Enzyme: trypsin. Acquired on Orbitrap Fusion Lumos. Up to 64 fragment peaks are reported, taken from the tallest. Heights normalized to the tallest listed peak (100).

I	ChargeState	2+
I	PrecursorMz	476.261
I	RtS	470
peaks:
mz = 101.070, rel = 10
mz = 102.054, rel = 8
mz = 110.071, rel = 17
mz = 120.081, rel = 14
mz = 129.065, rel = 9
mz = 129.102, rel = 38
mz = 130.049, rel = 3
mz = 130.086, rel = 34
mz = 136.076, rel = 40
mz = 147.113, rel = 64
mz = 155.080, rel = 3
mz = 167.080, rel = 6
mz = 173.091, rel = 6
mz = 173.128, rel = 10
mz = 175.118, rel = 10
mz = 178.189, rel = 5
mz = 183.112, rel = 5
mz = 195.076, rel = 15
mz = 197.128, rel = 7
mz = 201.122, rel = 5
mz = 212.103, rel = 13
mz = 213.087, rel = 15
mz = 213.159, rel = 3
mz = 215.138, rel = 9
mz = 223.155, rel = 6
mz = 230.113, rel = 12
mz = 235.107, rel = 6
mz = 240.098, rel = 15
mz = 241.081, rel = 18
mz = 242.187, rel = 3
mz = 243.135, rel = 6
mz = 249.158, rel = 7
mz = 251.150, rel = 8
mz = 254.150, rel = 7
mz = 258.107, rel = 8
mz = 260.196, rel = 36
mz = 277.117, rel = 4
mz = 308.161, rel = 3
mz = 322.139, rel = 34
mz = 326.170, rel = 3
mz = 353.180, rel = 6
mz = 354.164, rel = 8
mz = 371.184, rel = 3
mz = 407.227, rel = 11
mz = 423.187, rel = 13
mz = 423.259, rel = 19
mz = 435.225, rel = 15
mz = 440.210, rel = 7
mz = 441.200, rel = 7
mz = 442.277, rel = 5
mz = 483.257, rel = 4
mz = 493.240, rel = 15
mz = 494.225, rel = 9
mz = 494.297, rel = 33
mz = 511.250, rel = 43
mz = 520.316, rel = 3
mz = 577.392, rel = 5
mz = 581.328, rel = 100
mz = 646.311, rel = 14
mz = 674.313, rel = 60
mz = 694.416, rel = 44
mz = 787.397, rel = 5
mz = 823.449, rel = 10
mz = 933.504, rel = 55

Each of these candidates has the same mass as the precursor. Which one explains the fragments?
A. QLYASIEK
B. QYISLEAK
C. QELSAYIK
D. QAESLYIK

C fits best.

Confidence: 0.99
Peak assignments:
  101.07 a1
  102.05 immonium E
  129.10 y1-18
  130.09 y1-17
  136.08 immonium Y
  147.11 y1
  173.13 internal-LS-28
  183.11 internal-LS-18
  201.12 internal-LS
  215.14 internal-EL-28
  230.11 a2
  235.11 internal-AY
  240.10 b2-18
  241.08 b2-17
  242.19 y2-18
  243.14 internal-EL
  258.11 b2
  260.20 y2
  322.14 internal-SAY
  353.18 b3-18
  354.16 b3-17
  423.26 y3
  435.23 internal-LSAY
  440.21 b4-18
  441.20 b4-17
  494.30 y4
  511.25 b5-18
  581.33 y5
  674.31 b6-18
  694.42 y6
  787.40 b7-18
  823.45 y7